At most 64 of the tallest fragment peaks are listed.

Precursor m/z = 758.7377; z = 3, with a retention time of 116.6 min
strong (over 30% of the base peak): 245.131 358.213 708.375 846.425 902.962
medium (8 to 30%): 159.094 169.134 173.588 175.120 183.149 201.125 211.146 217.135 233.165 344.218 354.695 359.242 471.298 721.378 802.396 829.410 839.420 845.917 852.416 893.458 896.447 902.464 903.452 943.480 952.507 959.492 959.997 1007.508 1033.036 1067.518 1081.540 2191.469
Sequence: IPFLLSGTSYKDLMPHDLAR (confidence 0.99)
Mods: none
Calculated monoisotopic mass: 2273.1878 Da
Intensity explained: 65%
Source protein: Trifunctional enzyme subunit beta, mitochondrial (Hadhb, Q99JY0)
Organism: Mus musculus
Neutral mass: 2273.191 Da
Order taken from the database: I1-P2, G7-K11, P15-D17, L18-A19
Assignments: 708.375 [y6+] | 245.131 [PF internal] | 846.425 [y15++ isotope] | 902.962 [y16++ isotope] | 358.213 [b3+] | 845.917 [y15++] | 217.135 [PF-CO internal] | 902.464 [y16++] | 354.695 [y6++] | 175.120 [y1+] | 893.458 [y16-H2O++] | 1067.518 [y9+] | 952.507 [y8+] | 183.149 [a2+] | 471.298 [b4+] | 359.242 [y3+] | 802.396 [y14++] | 211.146 [b2+] | 839.420 [y7+] | 201.125 [LS internal]

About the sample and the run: Taxonomy: Mus musculus. Digestion of the proteins employed trypsin. Instrument: Orbitrap Exploris 480 (fragmentation by HCD).